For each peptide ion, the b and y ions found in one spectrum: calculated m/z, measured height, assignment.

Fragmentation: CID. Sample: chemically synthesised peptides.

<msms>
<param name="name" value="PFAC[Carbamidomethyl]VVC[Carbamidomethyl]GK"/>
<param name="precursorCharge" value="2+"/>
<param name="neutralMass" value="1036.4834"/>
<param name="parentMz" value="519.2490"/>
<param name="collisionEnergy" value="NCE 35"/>
<mzs>940.438 891.385 834.364 793.370 722.332 674.333 575.265 562.302 476.196 470.723 463.233 397.188 364.165 361.670 316.166 245.128 232.120 204.134 147.113</mzs>
<intensities>211 18 40 1000 292 94 81 111 73 40 158 8 158 6 132 243 6 34 1</intensities>
<ion>"y8" "b8" "b7" "y7" "y6" "b6" "b5" "y5" "b4" "y8(2+)" "y4" "y7(2+)" "y3" "y6(2+)" "b3" "b2" "y4(2+)" "y2" "y1"</ion>
</msms>

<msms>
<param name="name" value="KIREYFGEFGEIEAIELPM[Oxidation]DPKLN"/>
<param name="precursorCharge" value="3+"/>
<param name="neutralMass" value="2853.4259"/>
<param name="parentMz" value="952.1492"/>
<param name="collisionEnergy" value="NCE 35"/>
<mzs>1911.949 1782.906 1684.846 1669.822 1627.825 1598.785 1498.782 1469.742 1385.698 1363.673 1361.693 1356.658 1307.131 1305.151 1256.656 1229.080 1227.616 1192.578 1185.618 1170.594 1164.559 1135.064 1083.027 1072.534 1061.546 1023.526 1013.020 1009.493 956.478 943.492 916.461 894.483 891.957 837.462 835.415 830.408 814.416 799.896 735.375 733.355 693.353 690.393 678.833 614.311 593.313 586.320 536.771 527.330 512.267 472.250 471.293 419.235 415.707 398.287 374.240 367.181</mzs>
<intensities>10 8 5 6 15 45 22 39 150 160 155 49 688 239 239 189 114 1000 193 150 142 227 118 320 135 127 933 121 45 467 410 457 927 383 449 922 222 239 312 135 94 82 123 81 101 114 44 39 41 102 177 17 64 32 47 14</intensities>
<ion>"b16" "b15" "y15" "b14" "y14" "b13" "y13" "b12" "y12" "y23(2+)" "b23(2+)" "b11" "y22(2+)" "b22(2+)" "y11" "y21(2+)" "b10" "b20(2+)" "y10" "b9" "y20(2+)" "b19(2+)" "y19(2+)" "y9" "b18(2+)" "b8" "b17(2+)" "y18(2+)" "b16(2+)" "y8" "y16(2+)" "b7" "b15(2+)" "b6" "b14(2+)" "y7" "y14(2+)" "b13(2+)" "b12(2+)" "y6" "y12(2+)" "b5" "b11(2+)" "b10(2+)" "y10(2+)" "y5" "y9(2+)" "b4" "b8(2+)" "y8(2+)" "y4" "b6(2+)" "y7(2+)" "b3" "y3" "y6(2+)"</ion>
</msms>

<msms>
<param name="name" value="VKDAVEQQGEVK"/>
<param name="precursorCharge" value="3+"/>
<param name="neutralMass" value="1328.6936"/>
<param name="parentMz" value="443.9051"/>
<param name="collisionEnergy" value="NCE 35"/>
<mzs>1102.537 1084.527 987.511 955.484 916.473 898.463 817.405 770.404 688.362 642.346 615.820 592.301 560.304 551.772 542.767 513.303 494.259 478.246 458.740 449.735 432.245 414.235 409.206 375.224 344.685 343.198 321.676 280.656 257.155 246.181 228.171 207.621 188.116 147.113</mzs>
<intensities>1 8 1 1 3 3 85 108 323 227 208 86 609 130 151 453 13 24 125 160 1000 146 403 33 275 43 302 64 104 240 107 1 2 60</intensities>
<ion>"y10" "b10" "y9" "b9" "y8" "b8" "y7" "b7" "y6" "b6" "y11(2+)" "b11(2+)" "y5" "y10(2+)" "b10(2+)" "b5" "y9(2+)" "b9(2+)" "y8(2+)" "b8(2+)" "y4" "b4" "y7(2+)" "y3" "y6(2+)" "b3" "b6(2+)" "y5(2+)" "b5(2+)" "y2" "b2" "b4(2+)" "y3(2+)" "y1"</ion>
</msms>

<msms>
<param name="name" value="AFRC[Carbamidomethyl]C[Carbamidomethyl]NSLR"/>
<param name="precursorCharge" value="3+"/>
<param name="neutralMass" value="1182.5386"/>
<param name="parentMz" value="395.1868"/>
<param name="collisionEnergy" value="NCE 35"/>
<mzs>1009.434 809.339 809.318 695.275 649.309 556.758 535.245 505.221 489.278 483.224 448.679 405.173 405.163 375.235 375.214 348.141 325.158 288.203 268.126 245.143 219.113 188.121 188.111 175.119</mzs>
<intensities>1 15 15 34 44 473 226 79 438 1000 93 94 94 814 814 200 75 283 64 29 79 23 23 145</intensities>
<ion>"b8" "y6" "b6" "b5" "y5" "y8(2+)" "b4" "b8(2+)" "y4" "y7(2+)" "b7(2+)" "y6(2+)" "b6(2+)" "y3" "b3" "b5(2+)" "y5(2+)" "y2" "b4(2+)" "y4(2+)" "b2" "y3(2+)" "b3(2+)" "y1"</ion>
</msms>

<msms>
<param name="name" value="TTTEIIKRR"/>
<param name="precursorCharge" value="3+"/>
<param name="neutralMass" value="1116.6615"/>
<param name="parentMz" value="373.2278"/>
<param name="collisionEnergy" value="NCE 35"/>
<mzs>943.557 814.526 685.483 659.361 572.399 546.277 508.814 472.282 458.290 433.193 407.767 394.232 343.245 331.220 304.150 286.703 230.161 203.103 175.119 166.114</mzs>
<intensities>1 1 1 1 3 1 151 11 1000 3 36 1 17 2 9 9 2 94 85 1</intensities>
<ion>"b8" "y6" "y5" "b6" "y4" "b5" "y8(2+)" "b8(2+)" "y7(2+)" "b4" "y6(2+)" "b7(2+)" "y5(2+)" "y2" "b3" "y4(2+)" "y3(2+)" "b2" "y1" "y2(2+)"</ion>
</msms>

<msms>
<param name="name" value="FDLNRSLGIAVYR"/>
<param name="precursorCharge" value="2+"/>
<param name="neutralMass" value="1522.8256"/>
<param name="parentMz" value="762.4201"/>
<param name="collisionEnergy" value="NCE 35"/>
<mzs>1376.765 1349.721 1186.658 1087.589 1034.611 1016.552 903.468 878.509 846.447 791.477 733.363 688.886 678.393 675.364 646.331 631.372 621.372 593.833 574.830 544.298 517.809 508.288 490.230 452.238 439.758 437.251 376.187 367.185 338.182 263.103</mzs>
<intensities>1 38 42 44 1 24 9 81 10 27 9 5 50 2 23 1000 11 1 15 6 10 31 3 1 1 9 3 3 13 6</intensities>
<ion>"y12" "b12" "b11" "b10" "y9" "b9" "b8" "y8" "b7" "y7" "b6" "y12(2+)" "y6" "b12(2+)" "b5" "y11(2+)" "y5" "b11(2+)" "y10(2+)" "b10(2+)" "y9(2+)" "y4" "b4" "b8(2+)" "y8(2+)" "y3" "b3" "b6(2+)" "y2" "b2"</ion>
</msms>

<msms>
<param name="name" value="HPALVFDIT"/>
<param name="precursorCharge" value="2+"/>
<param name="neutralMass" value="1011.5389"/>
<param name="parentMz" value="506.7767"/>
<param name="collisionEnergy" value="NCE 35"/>
<mzs>893.488 875.487 780.404 778.435 707.397 665.377 594.313 518.309 495.245 447.248 419.240 390.706 348.177 333.192 306.156 235.119 233.150 210.124</mzs>
<intensities>354 3 419 6 2 45 12 77 50 1000 21 69 18 3 1 12 27 1</intensities>
<ion>"b8" "y8" "b7" "y7" "y6" "b6" "y5" "b5" "y4" "b8(2+)" "b4" "b7(2+)" "y3" "b6(2+)" "b3" "b2" "y2" "b4(2+)"</ion>
</msms>

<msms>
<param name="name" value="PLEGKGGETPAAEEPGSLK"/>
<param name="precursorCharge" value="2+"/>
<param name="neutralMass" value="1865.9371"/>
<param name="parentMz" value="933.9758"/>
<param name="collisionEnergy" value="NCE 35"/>
<mzs>1769.892 1720.839 1656.807 1607.755 1527.765 1520.723 1470.743 1463.701 1366.649 1342.649 1285.627 1237.606 1228.606 1108.563 1099.563 1037.526 998.515 966.489 901.463 869.436 830.425 768.389 760.865 759.388 735.875 732.354 683.828 671.828 643.317 639.346 630.346 619.307 582.325 554.785 550.285 525.303 519.267 501.303 499.761 451.235 435.222 404.250 397.208 347.229 340.187 260.197</mzs>
<intensities>2 18 16 31 108 22 45 14 821 997 271 303 99 126 471 112 1000 18 77 564 189 310 40 150 104 13 14 8 3 44 200 7 78 6 4 282 4 793 5 3 3 21 55 21 83 1</intensities>
<ion>"y18" "b18" "y17" "b17" "y16" "b16" "y15" "b15" "b14" "y14" "y13" "b13" "y12" "b12" "y11" "b11" "y10" "b10" "y9" "b9" "y8" "b8" "b16(2+)" "y7" "y15(2+)" "b15(2+)" "b14(2+)" "y14(2+)" "y13(2+)" "b7" "y6" "b13(2+)" "b6" "b12(2+)" "y11(2+)" "b5" "b11(2+)" "y5" "y10(2+)" "y9(2+)" "b9(2+)" "y4" "b4" "y3" "b3" "y2"</ion>
</msms>